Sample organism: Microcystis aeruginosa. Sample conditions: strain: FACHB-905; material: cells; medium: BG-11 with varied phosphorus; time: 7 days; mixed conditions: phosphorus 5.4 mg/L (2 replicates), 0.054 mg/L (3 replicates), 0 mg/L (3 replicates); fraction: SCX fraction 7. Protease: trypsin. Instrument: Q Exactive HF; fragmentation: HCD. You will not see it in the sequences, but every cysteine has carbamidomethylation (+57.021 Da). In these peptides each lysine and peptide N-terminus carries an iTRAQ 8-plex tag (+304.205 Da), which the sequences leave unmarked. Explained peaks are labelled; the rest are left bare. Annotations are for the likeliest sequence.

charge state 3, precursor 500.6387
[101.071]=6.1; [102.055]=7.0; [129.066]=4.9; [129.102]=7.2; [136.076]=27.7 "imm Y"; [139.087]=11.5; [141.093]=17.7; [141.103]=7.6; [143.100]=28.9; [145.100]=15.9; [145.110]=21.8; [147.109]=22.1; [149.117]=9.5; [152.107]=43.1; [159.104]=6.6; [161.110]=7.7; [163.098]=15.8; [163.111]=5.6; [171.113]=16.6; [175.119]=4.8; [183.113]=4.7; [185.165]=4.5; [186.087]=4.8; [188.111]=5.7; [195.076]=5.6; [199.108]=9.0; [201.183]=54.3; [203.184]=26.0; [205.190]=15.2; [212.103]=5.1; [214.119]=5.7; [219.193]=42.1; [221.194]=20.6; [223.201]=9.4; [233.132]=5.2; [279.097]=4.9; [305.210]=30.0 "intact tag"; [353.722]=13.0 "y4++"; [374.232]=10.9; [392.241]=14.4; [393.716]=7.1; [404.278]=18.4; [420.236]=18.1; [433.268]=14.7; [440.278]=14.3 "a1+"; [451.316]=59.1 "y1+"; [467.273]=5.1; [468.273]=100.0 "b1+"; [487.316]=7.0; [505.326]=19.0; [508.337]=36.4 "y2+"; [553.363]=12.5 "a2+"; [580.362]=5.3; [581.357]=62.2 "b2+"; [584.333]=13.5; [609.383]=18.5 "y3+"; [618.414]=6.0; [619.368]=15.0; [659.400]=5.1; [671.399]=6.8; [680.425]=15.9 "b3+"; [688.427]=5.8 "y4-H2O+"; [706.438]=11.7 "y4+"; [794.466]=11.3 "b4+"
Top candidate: YLVNPTGK
How sure: firm
Theoretical neutral mass: 1498.8969 Da
Error: -1.7 ppm
Matched intensity: 39%
Bonds covered: 7 of 7
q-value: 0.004
Protein's organism: Microcystis aeruginosa
Observed mass: 1498.894 Da